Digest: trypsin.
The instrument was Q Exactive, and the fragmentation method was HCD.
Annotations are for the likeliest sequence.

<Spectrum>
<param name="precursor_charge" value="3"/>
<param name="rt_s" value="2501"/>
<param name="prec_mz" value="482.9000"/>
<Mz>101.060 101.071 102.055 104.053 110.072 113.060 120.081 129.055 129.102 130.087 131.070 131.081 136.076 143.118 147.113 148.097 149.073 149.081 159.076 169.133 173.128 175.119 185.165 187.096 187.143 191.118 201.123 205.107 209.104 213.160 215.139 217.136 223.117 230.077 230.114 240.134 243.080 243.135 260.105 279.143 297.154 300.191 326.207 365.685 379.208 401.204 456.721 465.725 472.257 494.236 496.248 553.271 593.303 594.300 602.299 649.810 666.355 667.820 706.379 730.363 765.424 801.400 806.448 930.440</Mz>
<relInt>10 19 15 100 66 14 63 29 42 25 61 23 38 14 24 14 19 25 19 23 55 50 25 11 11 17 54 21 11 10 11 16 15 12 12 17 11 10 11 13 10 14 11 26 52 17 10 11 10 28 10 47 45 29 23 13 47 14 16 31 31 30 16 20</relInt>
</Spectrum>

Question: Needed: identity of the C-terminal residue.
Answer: R, that is, arginine.

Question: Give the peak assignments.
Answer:
imm. M: 104.053
imm. H: 110.072
imm. F: 120.081
y3: 379.208
y1: 175.119
y5: 593.303
y6: 730.363
y7: 801.400
y11^2: 594.300
y4: 494.236
y6^2: 365.685
y8: 930.440
imm. Q: 101.071
y7^2: 401.204
imm. E: 102.055
y12-NH3^2: 649.810
y8^2: 465.725
b2-NH3: 243.080
b2: 260.105
y5^2: 297.154
y8-H2O^2: 456.721

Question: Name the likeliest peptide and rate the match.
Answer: MQGSLEAHVN[+0.9840]GFR
Certainty: 99%